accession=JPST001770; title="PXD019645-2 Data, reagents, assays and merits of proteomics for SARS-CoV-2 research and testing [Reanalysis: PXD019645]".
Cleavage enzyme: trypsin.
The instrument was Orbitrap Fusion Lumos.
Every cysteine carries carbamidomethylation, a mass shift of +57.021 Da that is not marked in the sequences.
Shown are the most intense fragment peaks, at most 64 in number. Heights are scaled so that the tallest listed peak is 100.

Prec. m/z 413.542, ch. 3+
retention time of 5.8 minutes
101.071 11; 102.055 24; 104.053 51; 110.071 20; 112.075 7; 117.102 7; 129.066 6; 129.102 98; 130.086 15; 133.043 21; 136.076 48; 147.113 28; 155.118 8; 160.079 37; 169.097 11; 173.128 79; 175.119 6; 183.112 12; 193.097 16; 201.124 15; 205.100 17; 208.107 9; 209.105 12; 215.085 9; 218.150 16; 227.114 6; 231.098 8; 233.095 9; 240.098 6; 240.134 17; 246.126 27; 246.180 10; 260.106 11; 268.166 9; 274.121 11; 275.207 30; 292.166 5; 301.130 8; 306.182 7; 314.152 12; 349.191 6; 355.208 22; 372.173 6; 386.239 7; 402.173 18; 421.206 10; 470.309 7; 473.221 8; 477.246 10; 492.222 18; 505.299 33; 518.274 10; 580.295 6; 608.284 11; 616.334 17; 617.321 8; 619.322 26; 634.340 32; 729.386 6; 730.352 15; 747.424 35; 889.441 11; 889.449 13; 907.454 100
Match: MTVCLETEKK
Certainty: near certain, 99%
Runners-up: nothing close
Chemical formula: C51H91N13O18S2; Share of listed intensity explained: 47%; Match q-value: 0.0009; Neutral mass: 1237.604 Da
Annotated peaks: [(147.113, "y1"), (275.207, "y2"), (505.299, "y4"), (634.340, "y5"), (747.424, "y6"), (907.454, "y7"), (233.095, "b2"), (129.102, "y1-H2O"), (130.086, "y1-NH3"), (386.239, "y3-H2O"), (616.334, "y5-H2O"), (889.441, "y7-H2O"), (215.085, "b2-H2O"), (314.152, "b3-H2O"), (205.100, "a2"), (473.221, "LETE internal"), (102.055, "E immonium"), (104.053, "M immonium"), (133.043, "C(cam) immonium")]